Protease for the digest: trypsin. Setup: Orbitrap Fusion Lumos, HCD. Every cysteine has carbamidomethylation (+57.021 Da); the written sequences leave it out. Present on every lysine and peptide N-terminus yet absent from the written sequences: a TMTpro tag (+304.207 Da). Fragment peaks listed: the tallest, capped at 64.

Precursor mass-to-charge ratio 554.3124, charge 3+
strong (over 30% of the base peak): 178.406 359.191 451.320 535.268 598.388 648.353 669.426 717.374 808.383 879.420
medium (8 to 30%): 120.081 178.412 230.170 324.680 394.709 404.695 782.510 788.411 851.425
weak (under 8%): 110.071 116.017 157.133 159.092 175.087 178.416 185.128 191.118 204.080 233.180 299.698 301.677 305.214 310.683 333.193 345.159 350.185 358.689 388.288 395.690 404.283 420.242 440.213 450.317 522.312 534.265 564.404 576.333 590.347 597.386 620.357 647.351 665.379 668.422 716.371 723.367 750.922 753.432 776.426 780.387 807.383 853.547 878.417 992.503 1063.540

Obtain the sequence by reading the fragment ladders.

Precursor m/z 554.3124, charge 3+, neutral mass 1659.915 Da.

y series | from C-terminus | start H2O + H+ (19.018):
y1 451.320: +432.302 = K(+304.21)
y2 598.388: +147.068 = F
y3 669.426: +71.038 = A
y4 782.510: +113.084 = L/I
y5 853.547: +71.037 = A
Gap between the last y ion and the whole peptide (MH+): 807.38 = a stretch of undetermined residues

Take a proton (1.007) as the start and read the b series from the N-terminus:
b1 420.242: +419.235 = D with the terminal +304.21
b2 535.268: +115.026 = D
b3 648.353: +113.085 = L/I
b4 808.383: +160.030 = C(+57.02)
b5 879.420: +71.037 = A
b6 992.503: +113.083 = L/I
b7 1063.540: +71.037 = A
From the last b ion to the whole peptide (MH+ - H2O): 579.37 = maybe F + K(+304.21); order not shown

Match = DDLCALAFK, mass (calc.) = 1659.915 Da. Telling L from I takes more than these masses.

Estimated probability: 99%
Fragment matches: 120.081 = F immonium | 157.133 = AL-CO internal | 185.128 = AL internal | 299.698 = y2(2+) | 305.214 = whole tag | 345.159 = LCA internal | 420.242 = b1 | 451.320 = y1 | 535.268 = b2 | 598.388 = y2 | 620.357 = a3 | 648.353 = b3 | 669.426 = y3 | 780.387 = a4 | 782.510 = y4 | 808.383 = b4 | 851.425 = a5 | 853.547 = y5 | 879.420 = b5 | 992.503 = b6 | 1063.540 = b7